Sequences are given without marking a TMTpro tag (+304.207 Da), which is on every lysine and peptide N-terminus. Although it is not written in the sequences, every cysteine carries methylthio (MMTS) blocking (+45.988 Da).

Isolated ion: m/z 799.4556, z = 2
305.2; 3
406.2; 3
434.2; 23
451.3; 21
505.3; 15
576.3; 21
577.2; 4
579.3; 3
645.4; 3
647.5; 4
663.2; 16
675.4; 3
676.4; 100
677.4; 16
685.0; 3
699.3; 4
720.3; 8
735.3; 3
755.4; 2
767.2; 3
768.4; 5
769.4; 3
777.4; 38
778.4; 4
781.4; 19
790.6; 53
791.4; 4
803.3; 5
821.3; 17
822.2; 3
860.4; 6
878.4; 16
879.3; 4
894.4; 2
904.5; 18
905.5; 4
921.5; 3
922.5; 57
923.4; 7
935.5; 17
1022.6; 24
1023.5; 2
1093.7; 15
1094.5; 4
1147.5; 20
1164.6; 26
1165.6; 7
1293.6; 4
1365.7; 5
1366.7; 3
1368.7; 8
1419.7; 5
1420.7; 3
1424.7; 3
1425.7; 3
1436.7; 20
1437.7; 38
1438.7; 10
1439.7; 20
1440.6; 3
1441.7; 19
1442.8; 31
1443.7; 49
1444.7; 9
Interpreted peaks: 406.2 a1, 434.2 b1, 451.3 y1, 505.3 b2, 576.3 b3, 577.2 b3 iso1, 579.3 y2, 645.4 b4-H2O, 663.2 b4, 676.4 y3, 677.4 y3 iso1, 720.3 b5, 777.4 y4, 778.4 y4 iso1, 790.6 prec-H2O^2, 803.3 b6-H2O, 821.3 b6, 822.2 b6 iso1, 860.4 y5-H2O, 878.4 y5, 879.3 y5 iso1, 904.5 b7-H2O, 922.5 b7, 923.4 b7 iso1, 935.5 y6, 1022.6 y7, 1023.5 y7 iso1, 1093.7 y8, 1094.5 y8 iso1, 1147.5 b9, 1164.6 y9, 1165.6 y9 iso1
Assignment: EAASGTTPQK
Match probability: 99%
Mods: only the fixed ones
Precursor mass error: -0.1 ppm
Bonds covered: 9 of 9
Protein: Treacle protein (TCOF1, Q13428)
Position in protein: 1264-1273
Protein's organism: Homo sapiens
Measured neutral mass: 1596.897 Da
Order not shown by the fragments: none

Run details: Sample species: Homo sapiens. Experimental condition: strain: neuroblastoma cell line expressing inducible ALK-BirA*; material: cells; extract: streptavidin pull-down of biotinylated proteins. Digested with trypsin. The spectra come from Orbitrap Fusion Lumos, and fragmentation was by CID. The fragment scans are low resolution (about ±0.5 m/z).